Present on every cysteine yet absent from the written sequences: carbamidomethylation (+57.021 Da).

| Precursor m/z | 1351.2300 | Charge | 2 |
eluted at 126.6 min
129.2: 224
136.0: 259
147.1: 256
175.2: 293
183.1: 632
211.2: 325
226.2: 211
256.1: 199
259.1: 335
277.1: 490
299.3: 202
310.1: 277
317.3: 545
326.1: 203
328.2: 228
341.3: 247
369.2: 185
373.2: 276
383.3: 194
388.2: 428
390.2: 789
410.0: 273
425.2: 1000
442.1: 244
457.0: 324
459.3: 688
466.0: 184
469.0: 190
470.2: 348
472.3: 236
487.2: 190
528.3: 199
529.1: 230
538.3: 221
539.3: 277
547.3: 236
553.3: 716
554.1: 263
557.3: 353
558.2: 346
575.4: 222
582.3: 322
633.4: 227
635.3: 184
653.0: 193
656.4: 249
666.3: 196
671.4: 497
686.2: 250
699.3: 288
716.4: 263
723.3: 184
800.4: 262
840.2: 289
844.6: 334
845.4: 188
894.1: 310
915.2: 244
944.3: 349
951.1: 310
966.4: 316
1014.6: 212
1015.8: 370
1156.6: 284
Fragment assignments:
* 129.2 = y1-18
* 136.0 = imm Y
* 147.1 = y1
* 259.1 = b2-18
* 277.1 = b2
* 299.3 = y3-18
* 317.3 = y3
* 388.2 = y4
* 390.2 = b3
* 459.3 = y5
* 487.2 = b4
* 582.3 = b5-18
* 671.4 = y7
* 699.3 = b6
* 800.4 = y8
* 844.6 = b14^2
* 894.1 = b15^2
* 1014.6 = y10
* 1156.6 = y21^2
Best candidate: EM(ox)LPIVDKPMIQYIVDEIVAAGIK
ID confidence: 99%
Lower-ranked matches: nothing close
Mods: oxidation on M2 | Chemical formula: C123H205N27O36S2 | Calculated mass: 2700.4482 Da | Bond coverage: 12 of 23 | Measured neutral mass: 2700.445 Da

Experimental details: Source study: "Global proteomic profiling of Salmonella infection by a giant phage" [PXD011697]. Organism(s): Salmonella phage SPN3US. Experimental condition: material: cells; medium: M9CA medium with glucose. The proteins had been digested by trypsin. Instrument | Orbitrap Fusion Lumos. Fragment m/z values are accurate only to about 0.5.